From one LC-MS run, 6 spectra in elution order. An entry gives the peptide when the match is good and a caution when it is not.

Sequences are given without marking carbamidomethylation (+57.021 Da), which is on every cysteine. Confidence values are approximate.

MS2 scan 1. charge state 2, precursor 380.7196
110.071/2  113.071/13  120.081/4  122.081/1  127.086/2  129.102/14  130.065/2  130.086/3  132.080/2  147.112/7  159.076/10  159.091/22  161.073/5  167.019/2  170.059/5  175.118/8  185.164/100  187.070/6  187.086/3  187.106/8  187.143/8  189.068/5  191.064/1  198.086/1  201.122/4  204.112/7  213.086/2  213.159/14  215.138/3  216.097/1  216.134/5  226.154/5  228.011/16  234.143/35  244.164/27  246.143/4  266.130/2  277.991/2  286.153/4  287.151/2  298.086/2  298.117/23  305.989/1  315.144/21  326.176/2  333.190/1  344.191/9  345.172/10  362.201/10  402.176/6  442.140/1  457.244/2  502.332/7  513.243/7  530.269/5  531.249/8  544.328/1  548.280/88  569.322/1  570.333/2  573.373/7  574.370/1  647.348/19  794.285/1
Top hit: LVWQSK (99%)
Calculated monoisotopic mass: 759.4279 Da
Matched intensity: 64%
Fragment matches: y1-H2O at 129.102; y1-NH3 at 130.086; y1 at 147.112; W immonium at 159.091; a2 at 185.164; int QS-H2O at 198.086; b2 at 213.159; int QS at 216.097; y2-H2O at 216.134; y2 at 234.143; y4-NH3++ at 266.130; int VW at 286.153; int WQ-CO at 287.151; int WQ at 315.144; y3-H2O at 344.191; y3-NH3 at 345.172; y3 at 362.201; int WQS at 402.176; y4-H2O at 530.269; y4-NH3 at 531.249; y4 at 548.280; y5 at 647.348

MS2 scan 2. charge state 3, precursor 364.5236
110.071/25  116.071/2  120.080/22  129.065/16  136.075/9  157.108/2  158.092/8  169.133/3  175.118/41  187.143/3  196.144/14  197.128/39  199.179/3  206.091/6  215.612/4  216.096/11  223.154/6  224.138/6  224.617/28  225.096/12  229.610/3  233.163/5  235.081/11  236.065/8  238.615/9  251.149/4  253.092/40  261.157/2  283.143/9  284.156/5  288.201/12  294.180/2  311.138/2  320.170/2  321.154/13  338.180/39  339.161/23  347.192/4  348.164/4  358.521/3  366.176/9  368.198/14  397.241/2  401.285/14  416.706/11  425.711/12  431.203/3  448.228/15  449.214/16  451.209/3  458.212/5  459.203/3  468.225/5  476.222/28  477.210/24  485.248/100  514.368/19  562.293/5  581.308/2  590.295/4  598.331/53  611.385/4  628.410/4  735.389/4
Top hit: QIN(+0.98)HIFYR (99%)
Calculated monoisotopic mass: 1090.5560 Da
Matched intensity: 66%
Fragment matches: H immonium at 110.071; F immonium at 120.080; Y immonium at 136.075; y1-H2O at 157.108; y1-NH3 at 158.092; y1 at 175.118; int HI-CO at 223.154; b2-H2O at 224.138; int N(+0.98)H-CO at 225.096; int IF-CO at 233.163; b4-H2O++ at 238.615; int HI at 251.149; int N(+0.98)H at 253.092; int IF at 261.157; int FY-CO at 283.143; int FY at 311.138; y2-H2O at 320.170; y2-NH3 at 321.154; y2 at 338.180; b3-H2O at 339.161; p-H2O+++ at 358.521; int IN(+0.98)H at 366.176; y5++ at 368.198; y6++ at 425.711; y3-NH3 at 468.225; b4-H2O at 476.222; b4-NH3 at 477.210; y3 at 485.248; y4-NH3 at 581.308; b5-NH3 at 590.295; y4 at 598.331; y5 at 735.389

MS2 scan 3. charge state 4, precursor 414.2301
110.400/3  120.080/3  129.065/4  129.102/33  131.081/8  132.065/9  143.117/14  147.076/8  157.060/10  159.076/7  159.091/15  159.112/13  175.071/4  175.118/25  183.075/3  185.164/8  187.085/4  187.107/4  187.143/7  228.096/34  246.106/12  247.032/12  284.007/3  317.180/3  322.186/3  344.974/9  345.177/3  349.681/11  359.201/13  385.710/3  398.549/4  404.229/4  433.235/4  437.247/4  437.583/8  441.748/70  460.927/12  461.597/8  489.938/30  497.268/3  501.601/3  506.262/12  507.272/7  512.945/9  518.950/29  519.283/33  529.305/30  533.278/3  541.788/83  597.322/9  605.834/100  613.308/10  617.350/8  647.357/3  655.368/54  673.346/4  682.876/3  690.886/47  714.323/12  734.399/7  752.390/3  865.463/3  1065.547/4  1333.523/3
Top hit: VSSAVKAELRQYFR (99%)
Calculated monoisotopic mass: 1652.8998 Da
Matched intensity: 71%
Fragment matches: F immonium at 120.080; int SA-CO at 131.081; int SS-CO at 147.076; int SS-H2O at 157.060; int SA at 159.076; a2 at 159.112; int SS at 175.071; y1 at 175.118; b2 at 187.107; int SSA-H2O at 228.096; int SSA at 246.106; a4 at 317.180; y2 at 322.186; b4 at 345.177; y9+++ at 404.229; y6-NH3++ at 433.235; y10+++ at 437.247; y6++ at 441.748; y11+++ at 460.927; y12+++ at 489.938; y7-H2O++ at 497.268; y13+++ at 518.950; y13+++ iso1 at 519.283; y8-NH3++ at 533.278; y8++ at 541.788; y9-NH3++ at 597.322; y9++ at 605.834; y4 at 613.308; y10++ at 655.368; y11++ at 690.886; y12++ at 734.399; y6-NH3 at 865.463; y8-NH3 at 1065.547

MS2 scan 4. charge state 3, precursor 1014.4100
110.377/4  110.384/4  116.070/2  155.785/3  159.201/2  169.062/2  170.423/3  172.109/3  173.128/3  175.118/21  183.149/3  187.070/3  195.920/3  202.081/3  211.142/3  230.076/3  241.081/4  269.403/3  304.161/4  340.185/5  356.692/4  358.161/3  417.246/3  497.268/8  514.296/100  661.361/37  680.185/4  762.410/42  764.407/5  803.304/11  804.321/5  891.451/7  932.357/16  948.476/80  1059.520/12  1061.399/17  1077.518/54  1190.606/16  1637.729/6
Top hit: ADDSREEEEEN(+0.98)DDDNSLEGETFPLER (45%); else ADDSREEEEENDDDN(+0.98)SLEGETFPLER (35%); else ADDSREEEEENDDDNSLEGETFPLER as its M+1 isotope (15%)
Fragment matches for the first candidate: b2-H2O at 169.062; y1 at 175.118; int PL-CO at 183.149; b2 at 187.070; int NS at 202.081; int PL at 211.142; int DN at 230.076; y2 at 304.161; int PLE at 340.185; y3 at 417.246; y4-NH3 at 497.268; y4 at 514.296; y5 at 661.361; y6 at 762.410; b7 at 803.304; y7 at 891.451; b8 at 932.357; y8 at 948.476; b9 at 1061.399; y9 at 1077.518; y10 at 1190.606

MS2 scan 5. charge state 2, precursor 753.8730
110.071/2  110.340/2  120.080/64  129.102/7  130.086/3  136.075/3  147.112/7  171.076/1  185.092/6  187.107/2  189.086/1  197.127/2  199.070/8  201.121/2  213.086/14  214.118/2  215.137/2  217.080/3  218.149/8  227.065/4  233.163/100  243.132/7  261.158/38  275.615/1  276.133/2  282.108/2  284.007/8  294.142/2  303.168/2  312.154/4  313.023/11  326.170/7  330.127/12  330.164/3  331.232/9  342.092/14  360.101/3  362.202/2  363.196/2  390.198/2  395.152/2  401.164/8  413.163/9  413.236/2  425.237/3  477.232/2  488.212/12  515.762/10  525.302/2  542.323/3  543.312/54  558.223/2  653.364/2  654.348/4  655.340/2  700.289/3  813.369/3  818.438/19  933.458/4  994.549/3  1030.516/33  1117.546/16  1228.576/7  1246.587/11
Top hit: FLESPDFQPN(+0.98)IAK (99%)
Calculated monoisotopic mass: 1505.7402 Da
Matched intensity: 80%
Fragment matches: F immonium at 120.080; y1-H2O at 129.102; y1-NH3 at 130.086; y1 at 147.112; int SP at 185.092; int ES-CO at 189.086; int ES-H2O at 199.070; y2-NH3 at 201.121; int PD at 213.086; int LE-CO at 215.137; int ES at 217.080; y2 at 218.149; a2 at 233.163; int LE at 243.132; b2 at 261.158; int FQ at 276.133; int LES-H2O at 312.154; int PN(+0.98)I at 326.170; int LES at 330.164; y3 at 331.232; a3 at 362.202; b3 at 390.198; b4 at 477.232; int PDFQ at 488.212; y9++ at 515.762; y5 at 543.312; y6-NH3 at 654.348; int PDFQPN(+0.98) at 700.289; y7 at 818.438; y8 at 933.458; y9 at 1030.516; y10 at 1117.546; y11-H2O at 1228.576; y11 at 1246.587

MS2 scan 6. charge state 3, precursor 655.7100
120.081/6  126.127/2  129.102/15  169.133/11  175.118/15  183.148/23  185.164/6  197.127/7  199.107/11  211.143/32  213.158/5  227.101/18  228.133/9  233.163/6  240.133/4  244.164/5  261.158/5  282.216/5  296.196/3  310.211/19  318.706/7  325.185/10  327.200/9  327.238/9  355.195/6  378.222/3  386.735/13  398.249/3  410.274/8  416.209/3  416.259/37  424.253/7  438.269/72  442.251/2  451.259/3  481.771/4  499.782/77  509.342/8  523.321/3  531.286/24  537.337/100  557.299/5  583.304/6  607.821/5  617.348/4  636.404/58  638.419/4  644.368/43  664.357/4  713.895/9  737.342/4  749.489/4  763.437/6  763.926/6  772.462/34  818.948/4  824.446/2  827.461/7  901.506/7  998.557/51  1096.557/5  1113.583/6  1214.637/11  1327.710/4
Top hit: (+42.01)-LGVQVVITDPEKLDQIR (90%)
Calculated monoisotopic mass: 1964.0942 Da
Matched intensity: 49%
Fragment matches: y1 at 175.118; int VI-CO at 185.164; int PE-CO at 199.107; int VI at 213.158; int PE at 227.101; int VQ at 228.133; int VQV at 327.200; int PEK at 355.195; y6-NH3++ at 378.222; y6++ at 386.735; y3-H2O at 398.249; y3 at 416.259; y7-H2O++ at 442.251; y7++ at 451.259; y8++ at 499.782; y4 at 531.286; y9++ at 557.299; int PEKLD at 583.304; y10++ at 607.821; y5 at 644.368; y11++ at 664.357; y12++ at 713.895; y6 at 772.462; y14-NH3++ at 818.948; y14++ at 827.461; y7 at 901.506; y8 at 998.557; y9-NH3 at 1096.557; y9 at 1113.583; y10 at 1214.637; y11 at 1327.710

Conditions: The sample was taken from Homo sapiens. Digestion enzyme: trypsin. Fragmentation by HCD.